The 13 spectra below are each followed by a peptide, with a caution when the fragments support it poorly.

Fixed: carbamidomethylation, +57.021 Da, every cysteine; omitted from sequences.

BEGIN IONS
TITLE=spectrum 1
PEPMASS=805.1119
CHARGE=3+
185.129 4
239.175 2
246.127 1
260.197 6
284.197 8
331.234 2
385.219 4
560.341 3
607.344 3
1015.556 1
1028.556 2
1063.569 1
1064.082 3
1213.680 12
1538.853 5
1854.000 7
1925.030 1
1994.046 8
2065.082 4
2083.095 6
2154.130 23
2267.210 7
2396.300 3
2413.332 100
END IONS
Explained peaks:
  2413.332 parent
  2154.130 b20
  1994.046 b18-H2O
  1854.000 b16
  2267.210 b21
  2083.095 b19
  260.197 y2
  1538.853 b13
  385.219 b3
  2065.082 b19-H2O
  560.341 y6
  331.234 y3
  1063.569 y20-H2O^2
  1925.030 b17
Suggested sequence: RIDIASLITHRFDISDASAAIK
Estimated confidence: 90%

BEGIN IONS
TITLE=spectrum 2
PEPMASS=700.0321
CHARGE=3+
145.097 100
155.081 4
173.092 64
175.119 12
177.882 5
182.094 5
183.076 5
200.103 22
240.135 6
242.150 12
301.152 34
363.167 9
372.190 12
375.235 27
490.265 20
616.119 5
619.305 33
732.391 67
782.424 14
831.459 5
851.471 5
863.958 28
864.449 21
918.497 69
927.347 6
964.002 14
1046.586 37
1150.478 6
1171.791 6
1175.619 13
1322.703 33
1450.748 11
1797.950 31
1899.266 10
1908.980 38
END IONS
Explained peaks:
  145.097 a2
  918.497 y8
  732.391 y6
  173.092 b2
  1908.980 y16-NH3
  1046.586 y9
  301.152 b3
  1322.703 y11
  619.305 y5
  1797.950 y15
  863.958 y14^2
  375.235 y3
  200.103 int AQ
  490.265 y4
  782.424 y13^2
  1175.619 y10
  175.119 y1
  372.190 b4
  242.150 int LQ
  1450.748 y12
  363.167 int QAY
  831.459 y7
  155.081 b2-H2O
Suggested sequence: TAQAYLQFEKSVLEDVTR
Estimated confidence: 99%

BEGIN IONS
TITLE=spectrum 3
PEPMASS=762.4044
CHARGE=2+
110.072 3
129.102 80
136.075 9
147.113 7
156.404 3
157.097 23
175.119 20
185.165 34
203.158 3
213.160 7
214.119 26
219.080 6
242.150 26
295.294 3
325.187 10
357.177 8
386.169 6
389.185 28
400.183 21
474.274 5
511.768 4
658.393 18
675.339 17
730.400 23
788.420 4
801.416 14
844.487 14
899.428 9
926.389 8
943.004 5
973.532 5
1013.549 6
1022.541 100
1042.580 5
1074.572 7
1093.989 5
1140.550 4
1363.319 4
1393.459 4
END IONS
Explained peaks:
  1022.541 y9
  389.185 b4
  242.150 b3
  730.400 parent-CH4SO^2
  400.183 int GENV
  175.119 y1
  675.339 y6
  325.187 b4-CH4SO
  788.420 y7
  511.768 y9^2
  110.072 imm H
Suggested sequence: AGIM[+15.9949]LPHLGENVTR
Estimated confidence: 90%

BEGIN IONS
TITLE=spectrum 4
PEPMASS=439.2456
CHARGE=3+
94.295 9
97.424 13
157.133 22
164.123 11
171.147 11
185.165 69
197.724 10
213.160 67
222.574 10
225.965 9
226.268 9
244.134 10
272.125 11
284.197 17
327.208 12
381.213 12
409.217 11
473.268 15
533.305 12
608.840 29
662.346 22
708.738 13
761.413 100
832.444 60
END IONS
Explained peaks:
  761.413 y6
  185.165 int VL-CO
  213.160 int VL
  832.444 y7
  662.346 y5
  284.197 int VLA
  473.268 y8^2
  533.305 y4
  381.213 y6^2
  272.125 b3
Suggested sequence: DGVVLAVEEKTR
Estimated confidence: 99%

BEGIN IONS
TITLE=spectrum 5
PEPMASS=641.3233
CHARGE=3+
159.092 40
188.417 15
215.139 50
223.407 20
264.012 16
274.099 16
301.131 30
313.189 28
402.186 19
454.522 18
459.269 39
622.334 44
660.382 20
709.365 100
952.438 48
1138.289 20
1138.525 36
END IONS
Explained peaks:
  709.365 y6
  215.139 a2
  952.438 y8
  622.334 y5
  159.092 imm W
  459.269 y4
  1138.525 y9
  301.131 int YH
Suggested sequence: LEKYHIWNESYVNAR
Estimated confidence: 90%

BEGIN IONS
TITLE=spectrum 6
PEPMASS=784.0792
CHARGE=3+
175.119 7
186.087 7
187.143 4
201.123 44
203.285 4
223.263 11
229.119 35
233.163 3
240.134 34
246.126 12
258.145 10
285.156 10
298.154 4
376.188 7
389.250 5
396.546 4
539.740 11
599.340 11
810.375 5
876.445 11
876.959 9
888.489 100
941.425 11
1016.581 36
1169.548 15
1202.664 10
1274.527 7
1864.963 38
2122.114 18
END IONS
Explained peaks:
  888.489 y8
  201.123 a2
  1864.963 y15
  1016.581 y9
  229.119 b2
  240.134 int EK-H2O
  2122.114 y17
  599.340 b5
  876.445 y14^2
  258.145 int EK
  1202.664 y10
  175.119 y1
  389.250 y3
Suggested sequence: VEEKLFECLWKGTNNLITR
Estimated confidence: 90%

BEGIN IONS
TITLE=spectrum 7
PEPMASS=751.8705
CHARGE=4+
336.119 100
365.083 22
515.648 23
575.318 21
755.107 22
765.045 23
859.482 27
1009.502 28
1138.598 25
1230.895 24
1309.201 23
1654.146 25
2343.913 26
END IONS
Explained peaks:
  336.119 b3
  1009.502 y9
Suggested sequence: DGYMPALSSFEQVTDIIKAPDDEVHVK
Estimated confidence: 60%

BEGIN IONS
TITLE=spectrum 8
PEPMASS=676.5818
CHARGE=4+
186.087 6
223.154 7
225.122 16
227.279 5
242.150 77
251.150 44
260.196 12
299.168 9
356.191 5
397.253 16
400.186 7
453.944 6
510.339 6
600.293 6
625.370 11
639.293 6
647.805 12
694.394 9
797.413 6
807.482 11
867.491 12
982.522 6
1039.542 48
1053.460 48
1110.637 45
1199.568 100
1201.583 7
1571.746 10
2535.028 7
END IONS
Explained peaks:
  1199.568 y10
  242.150 b2
  1039.542 y9
  251.150 int IH
  397.253 y3
  225.122 b2-NH3
  867.491 y7
  647.805 b12^2
  260.196 y2
  625.370 y5
  223.154 int IH-CO
  186.087 int NA
  639.293 b12-NH3^2
  600.293 y10^2
  982.522 y8
  510.339 y4
  356.191 b3
Suggested sequence: IQNADVSIHDSNPLCGDEIDIHLK
Estimated confidence: 90%

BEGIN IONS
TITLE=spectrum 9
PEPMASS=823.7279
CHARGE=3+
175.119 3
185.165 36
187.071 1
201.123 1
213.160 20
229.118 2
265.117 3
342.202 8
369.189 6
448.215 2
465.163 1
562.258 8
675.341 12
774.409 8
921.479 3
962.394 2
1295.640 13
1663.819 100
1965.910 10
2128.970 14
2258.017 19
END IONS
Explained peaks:
  1663.819 y15
  185.165 a2
  213.160 b2
  1295.640 y12
  675.341 y6
  342.202 b3
  562.258 y5
  774.409 y7
  369.189 int DPR
  921.479 y8
  175.119 y1
  448.215 y4
  229.118 int VE
  187.071 int GE
  465.163 int YGED
  201.123 int VE-CO
Suggested sequence: LVEYGEDPRDPGGYFVINGSER
Estimated confidence: 90%

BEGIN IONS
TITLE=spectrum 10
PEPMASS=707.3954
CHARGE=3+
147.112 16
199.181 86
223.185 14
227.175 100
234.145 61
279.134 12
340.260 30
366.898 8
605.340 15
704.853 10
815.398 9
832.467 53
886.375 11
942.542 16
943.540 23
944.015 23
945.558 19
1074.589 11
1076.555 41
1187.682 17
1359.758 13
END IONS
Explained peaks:
  234.145 y2
  832.467 b8
  1076.555 y9
  944.015 b17^2
  945.558 b9
  147.112 y1
  605.340 b5
Suggested sequence: RFTSIIGGLVDIIERTDSK
Estimated confidence: 90%

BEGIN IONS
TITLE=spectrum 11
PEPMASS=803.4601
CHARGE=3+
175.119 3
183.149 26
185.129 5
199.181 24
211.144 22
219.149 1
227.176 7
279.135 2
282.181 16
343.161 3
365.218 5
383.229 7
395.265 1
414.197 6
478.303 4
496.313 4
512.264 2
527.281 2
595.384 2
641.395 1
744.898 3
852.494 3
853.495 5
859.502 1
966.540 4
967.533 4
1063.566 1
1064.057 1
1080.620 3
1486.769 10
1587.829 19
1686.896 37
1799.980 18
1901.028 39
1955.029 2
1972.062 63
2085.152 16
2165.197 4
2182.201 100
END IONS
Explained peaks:
  2182.201 y20
  1972.062 y18
  1901.028 y17
  1686.896 y15
  183.149 int IP-CO
  199.181 a2
  211.144 int IP
  1587.829 y14
  1799.980 y16
  282.181 int PLA
  2085.152 y19
  1486.769 y13
  227.176 b2
  383.229 int PLAT
  185.129 int LA
  496.313 int PLATL
  175.119 y1
  1955.029 y18-NH3
  595.384 int PLATLV
  859.502 y8
  395.265 int IPLA
Suggested sequence: LIPLATLVTPNRMEAEKLSGVR
Estimated confidence: 90%

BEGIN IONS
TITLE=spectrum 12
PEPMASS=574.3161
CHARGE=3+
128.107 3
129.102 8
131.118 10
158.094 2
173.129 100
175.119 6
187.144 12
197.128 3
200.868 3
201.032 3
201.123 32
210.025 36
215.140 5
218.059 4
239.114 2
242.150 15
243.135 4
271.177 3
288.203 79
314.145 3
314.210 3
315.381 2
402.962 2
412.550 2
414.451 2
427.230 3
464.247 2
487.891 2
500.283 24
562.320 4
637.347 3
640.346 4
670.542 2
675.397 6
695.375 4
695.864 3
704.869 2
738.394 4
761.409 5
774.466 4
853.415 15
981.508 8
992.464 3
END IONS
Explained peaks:
  173.129 a2
  288.203 y2
  201.123 b2
  500.283 y4
  853.415 y7
  242.150 int IQ
  981.508 y8
  175.119 y1
  640.346 y11^2
  738.394 y6
  695.375 y12-H2O^2
  314.145 int QNA
  427.230 int IQNA
  637.347 y5
  271.177 y2-NH3
  695.864 y12-NH3^2
  314.210 b3
  239.114 int TH
  158.094 y1-NH3
Suggested sequence: SIIQNALKDTHPDIR
Estimated confidence: 99%

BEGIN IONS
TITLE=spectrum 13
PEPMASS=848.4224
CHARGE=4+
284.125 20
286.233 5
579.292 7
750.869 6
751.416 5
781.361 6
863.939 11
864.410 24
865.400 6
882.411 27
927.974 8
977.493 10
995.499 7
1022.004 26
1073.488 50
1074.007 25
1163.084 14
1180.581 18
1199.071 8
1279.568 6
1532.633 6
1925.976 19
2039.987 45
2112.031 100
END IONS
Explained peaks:
  2112.031 y18
  882.411 b8
  864.410 b8-H2O
  1925.976 y16
  1180.581 b12
  1163.084 y21^2
  863.939 y14^2
  977.493 b9-H2O
  927.974 y15^2
  995.499 b9
  579.292 b5
  865.400 b8-NH3
  781.361 b7
Suggested sequence: VDNHLAMTIAGGVADAQNLVDTMRYNANIFR
Estimated confidence: 90%

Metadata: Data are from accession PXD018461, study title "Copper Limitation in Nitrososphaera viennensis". Organism: Nitrososphaera viennensis EN76. Digestion of the proteins employed trypsin. Source instrument: Q Exactive Plus. The software merged each recognised isotope cluster into one peak at charge 1.